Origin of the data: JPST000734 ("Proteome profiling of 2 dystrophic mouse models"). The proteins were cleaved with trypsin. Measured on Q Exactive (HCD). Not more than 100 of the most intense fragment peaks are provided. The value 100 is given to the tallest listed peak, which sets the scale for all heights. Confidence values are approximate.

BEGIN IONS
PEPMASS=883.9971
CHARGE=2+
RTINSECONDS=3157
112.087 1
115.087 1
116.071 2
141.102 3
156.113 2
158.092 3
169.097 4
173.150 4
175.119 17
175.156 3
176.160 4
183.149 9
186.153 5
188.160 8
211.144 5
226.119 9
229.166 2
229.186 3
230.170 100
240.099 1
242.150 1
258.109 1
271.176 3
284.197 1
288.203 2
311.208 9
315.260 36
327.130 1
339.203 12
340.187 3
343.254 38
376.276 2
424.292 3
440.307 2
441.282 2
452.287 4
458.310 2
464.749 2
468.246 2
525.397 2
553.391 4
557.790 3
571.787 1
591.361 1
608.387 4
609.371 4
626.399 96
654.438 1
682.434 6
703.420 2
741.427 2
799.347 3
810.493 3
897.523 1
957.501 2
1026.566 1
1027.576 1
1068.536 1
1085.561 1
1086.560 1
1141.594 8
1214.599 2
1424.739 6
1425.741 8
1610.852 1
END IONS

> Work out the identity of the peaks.
175.12 (y1 +R) | 288.20 (y2 +I) | 458.31 (y4 +GL) | 626.40 (y6 +PA) | 741.43 (y7 +D) | 957.50 (y9 +SE) | 1085.56 (y10 +Q) | 1214.60 (y11 +E) | 1424.74 (y13 +PL) | 343.25 (b1 +[TMT6plex]-L) | 440.31 (b2 +P) | 553.39 (b3 +L) | 682.43 (b4 +E) | 810.49 (b5 +Q) | 897.52 (b6 +S) | 1026.57 (b7 +E) | 1141.59 (b8 +D) | 158.09 (y1-NH3) | 271.18 (y2-NH3) | 441.28 (y4-NH3) | 609.37 (y6-NH3) | 1068.54 (y10-NH3) | 315.26 (a1) | 525.40 (a3) | 654.44 (a4) | 141.10 (internal-PA-CO) | 169.10 (internal-PA) | 183.15 (internal-PL-CO) | 211.14 (internal-PL) | 226.12 (internal-PAG) | 240.10 (internal-EQ-H2O) | 242.15 (internal-AGL) | 258.11 (internal-EQ) | 284.20 (internal-GLI) | 339.20 (internal-PAGL) | 340.19 (internal-PLE) | 452.29 (internal-PAGLI) | 468.25 (internal-PLEQ) | 112.09 (imm. R-NH3) | 230.17 (intact tag) | 1027.58 (b7 iso1) | 1086.56 (y10 iso1) | 1425.74 (y13 iso1)

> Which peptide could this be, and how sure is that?
[TMT6plex]-LPLEQSEDPAGLIR - 99%

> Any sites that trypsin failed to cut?
There are none.

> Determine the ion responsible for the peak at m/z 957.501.
The peak at m/z 957.501 belongs to y9, i.e. the last 9 residues (SEDPAGLIR), charge 1+.

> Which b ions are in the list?
b1, b2, b3, b4, b5, b6, b7 and b8.

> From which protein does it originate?
Peptide-N(4)-(N-acetyl-beta-glucosaminyl)asparagine amidase (Ngly1, Q9JI78), residues 131 to 144.